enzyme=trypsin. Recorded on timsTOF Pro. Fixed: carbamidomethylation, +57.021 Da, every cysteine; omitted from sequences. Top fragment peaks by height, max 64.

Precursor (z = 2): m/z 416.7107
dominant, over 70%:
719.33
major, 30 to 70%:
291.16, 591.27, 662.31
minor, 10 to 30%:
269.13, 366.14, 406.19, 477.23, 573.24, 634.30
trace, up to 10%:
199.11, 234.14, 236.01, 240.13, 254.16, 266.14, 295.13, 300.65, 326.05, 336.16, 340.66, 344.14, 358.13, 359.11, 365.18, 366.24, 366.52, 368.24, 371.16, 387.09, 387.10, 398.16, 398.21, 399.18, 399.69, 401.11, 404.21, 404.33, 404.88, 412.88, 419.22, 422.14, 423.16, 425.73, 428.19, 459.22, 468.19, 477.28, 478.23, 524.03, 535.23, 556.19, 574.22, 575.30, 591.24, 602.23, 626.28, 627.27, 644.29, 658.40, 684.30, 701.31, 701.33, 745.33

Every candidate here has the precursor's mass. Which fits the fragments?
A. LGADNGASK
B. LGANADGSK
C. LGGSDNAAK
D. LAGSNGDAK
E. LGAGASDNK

Option B, LGANADGSK. Series b and y, matched ions: 4 for A, 7 for B, 2 for C, 2 for D and 3 for E.

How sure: 99%
Marked peaks:
y2: 234.14
y3: 291.16
int NADG: 358.13
y4: 406.19
y5-H2O: 459.22
y5: 477.23
y6: 591.27
y7-H2O: 644.29
y7: 662.31
y8-H2O: 701.33
y8: 719.33